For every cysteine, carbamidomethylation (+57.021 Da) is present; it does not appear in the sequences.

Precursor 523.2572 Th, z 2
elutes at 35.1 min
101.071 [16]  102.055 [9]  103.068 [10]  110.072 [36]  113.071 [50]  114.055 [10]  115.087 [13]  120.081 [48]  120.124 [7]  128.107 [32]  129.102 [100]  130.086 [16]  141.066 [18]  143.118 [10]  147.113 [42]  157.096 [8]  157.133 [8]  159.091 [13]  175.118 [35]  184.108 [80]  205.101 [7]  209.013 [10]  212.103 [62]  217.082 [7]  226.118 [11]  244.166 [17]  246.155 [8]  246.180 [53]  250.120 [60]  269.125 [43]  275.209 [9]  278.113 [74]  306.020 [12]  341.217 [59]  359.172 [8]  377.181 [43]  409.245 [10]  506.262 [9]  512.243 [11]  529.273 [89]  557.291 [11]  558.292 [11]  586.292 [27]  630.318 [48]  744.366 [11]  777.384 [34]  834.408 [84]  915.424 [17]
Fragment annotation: 101.071 [imm(Q)] | 102.055 [imm(E)] | 113.071 [a1] | 120.081 [imm(F)] | 141.066 [b1] | 175.118 [y1] | 184.108 [a2] | 212.103 [b2] | 226.118 [internal PQ] | 269.125 [b3] | 377.181 [internal AGFT] | 512.243 [y4-NH3] | 529.273 [y4] | 630.318 [y5] | 777.384 [y6] | 834.408 [y7]
Best match: [Delta:H(2)C(2)]-NAGFTPQER
Estimated probability: 90%
Calculated monoisotopic mass: 1044.4989 Da; Share of listed intensity explained: 48%; Cleavages seen: 6 of 8; Source protein: DNA repair nuclease/redox regulator APEX1 (APEX1, P27695); Protein positions: 229-237; Protein's organism: Homo sapiens

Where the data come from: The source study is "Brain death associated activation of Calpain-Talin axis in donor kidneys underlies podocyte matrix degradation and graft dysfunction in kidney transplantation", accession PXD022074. Organism of origin: Homo sapiens. Conditions of this sample: run type: fraction series; material: kidney cortex biopsy, pooled; fraction: gel slice 16. Protease: trypsin. Mass spectrometer: Q Exactive HF.